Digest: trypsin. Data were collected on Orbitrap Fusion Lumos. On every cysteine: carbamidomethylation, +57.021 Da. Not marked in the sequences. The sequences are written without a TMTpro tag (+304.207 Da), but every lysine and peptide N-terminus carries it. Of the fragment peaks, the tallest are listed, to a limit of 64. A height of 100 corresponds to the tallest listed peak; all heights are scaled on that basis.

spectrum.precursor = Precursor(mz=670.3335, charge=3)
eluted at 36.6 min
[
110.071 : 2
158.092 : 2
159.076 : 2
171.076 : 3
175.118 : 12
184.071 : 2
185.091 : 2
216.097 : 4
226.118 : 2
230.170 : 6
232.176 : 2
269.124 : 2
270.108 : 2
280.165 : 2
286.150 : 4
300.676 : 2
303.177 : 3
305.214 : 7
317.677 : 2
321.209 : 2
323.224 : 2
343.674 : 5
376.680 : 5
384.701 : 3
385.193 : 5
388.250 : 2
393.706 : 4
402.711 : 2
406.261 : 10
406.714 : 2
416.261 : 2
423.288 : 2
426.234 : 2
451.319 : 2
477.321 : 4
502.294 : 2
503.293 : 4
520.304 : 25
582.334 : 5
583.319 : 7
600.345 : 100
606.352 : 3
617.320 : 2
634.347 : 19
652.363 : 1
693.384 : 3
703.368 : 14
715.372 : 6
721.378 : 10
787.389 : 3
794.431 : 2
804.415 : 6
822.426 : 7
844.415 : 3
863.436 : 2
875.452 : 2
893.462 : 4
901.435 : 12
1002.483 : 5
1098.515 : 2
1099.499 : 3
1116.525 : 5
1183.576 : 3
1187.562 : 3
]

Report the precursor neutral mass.
2007.979 Da; that is (m/z − 1.00728) times 3.

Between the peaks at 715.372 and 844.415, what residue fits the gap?
The residue matching the gap of 129.043 is glutamate (E), residue mass 129.043.

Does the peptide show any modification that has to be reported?
Negative.

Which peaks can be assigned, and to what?
y1+ = 175.118, y2+ = 303.177, y3+ = 416.261, y4+ = 503.293, y5+ = 600.345, y5++ = 300.676, y6+ = 715.372, y7+ = 844.415, y8+ = 901.435, y9+ = 1002.483, y10+ = 1116.525, y11+ = 1187.562, b1+ = 406.261, b2+ = 520.304, b3+ = 634.347, b4+ = 721.378, b5+ = 822.426, b6+ = 893.462, y1-NH3+ = 158.092, y2-NH3+ = 286.150, y5-H2O+ = 582.334, y5-NH3+ = 583.319, y10-H2O+ = 1098.515, y10-NH3+ = 1099.499, b2-H2O+ = 502.294, b3-NH3+ = 617.320, b4-H2O+ = 703.368, b5-H2O+ = 804.415, b6-H2O+ = 875.452, a3+ = 606.352, a4+ = 693.384, a5+ = 794.431, internal-TG = 159.076, internal-PS = 185.091, internal-NT = 216.097, internal-PSLQ = 426.234, cleaved tag = 305.214

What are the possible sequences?
TNNSTANTGEDPSLQR (99%)

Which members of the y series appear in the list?
y1, y2, y3, y4, y5, y6, y7, y8, y9, y10 and y11.

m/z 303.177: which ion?
The ion at m/z 303.177 is y2+, corresponding to the last 2 residues (QR), charge 1+.

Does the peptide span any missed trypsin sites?
It has none.

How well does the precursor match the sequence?
Theoretical m/z 670.3333; mass error +0.2 ppm.